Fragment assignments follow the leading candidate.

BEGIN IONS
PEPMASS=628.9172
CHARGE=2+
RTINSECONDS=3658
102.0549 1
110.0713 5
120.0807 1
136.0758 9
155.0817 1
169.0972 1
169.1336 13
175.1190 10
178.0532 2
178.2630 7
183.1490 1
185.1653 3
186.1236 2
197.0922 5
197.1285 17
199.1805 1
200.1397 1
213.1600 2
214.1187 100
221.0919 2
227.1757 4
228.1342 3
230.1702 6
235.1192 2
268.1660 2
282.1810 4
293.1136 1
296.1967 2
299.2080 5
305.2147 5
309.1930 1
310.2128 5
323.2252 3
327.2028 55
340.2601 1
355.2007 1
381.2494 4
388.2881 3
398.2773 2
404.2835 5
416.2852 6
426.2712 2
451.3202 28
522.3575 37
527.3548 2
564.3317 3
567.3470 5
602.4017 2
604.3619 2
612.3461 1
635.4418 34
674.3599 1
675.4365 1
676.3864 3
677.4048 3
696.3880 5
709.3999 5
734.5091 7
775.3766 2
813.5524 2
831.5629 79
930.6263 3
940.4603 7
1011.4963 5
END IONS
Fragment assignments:
* 451.3202 = y1
* 522.3575 = y2
* 635.4418 = y3
* 734.5091 = y4
* 831.5629 = y5
* 416.2852 = y5++
* 930.6263 = y6
* 214.1187 = b2
* 327.2028 = b3
* 426.2712 = b4
* 197.0922 = b2-NH3
* 309.1930 = b3-H2O
* 186.1236 = a2
* 299.2080 = a3
* 398.2773 = a4
* 169.1336 = int VP-CO
* 185.1653 = int IV-CO
* 197.1285 = int VP
* 200.1397 = int NI-CO
* 213.1600 = int IV
* 228.1342 = int NI
* 296.1967 = int VPV
* 310.2128 = int IVP
* 381.2494 = int PVIA
* 305.2147 = cleaved tag
Top candidate: VNIVPVIAK(+304.21)
Estimated confidence: 99%
Modifications: a TMTpro tag on K9
Formula: C53[13C]7H106N12[15N]2O14
Precursor mass error: +0.8 ppm
Share of listed intensity explained: 77%
Cleavages seen: 7 of 8
Measured neutral mass: 1255.820 Da
Order taken from the database: V1-N2

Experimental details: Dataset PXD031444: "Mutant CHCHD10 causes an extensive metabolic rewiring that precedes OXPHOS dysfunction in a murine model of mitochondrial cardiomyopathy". The sample is from Mus musculus. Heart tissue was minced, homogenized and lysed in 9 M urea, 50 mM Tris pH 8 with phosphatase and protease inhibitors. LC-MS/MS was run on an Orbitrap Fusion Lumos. Sample details: material: heart. Digested with trypsin. Peptides were fragmented with HCD and the spectra were recorded on Orbitrap Fusion Lumos.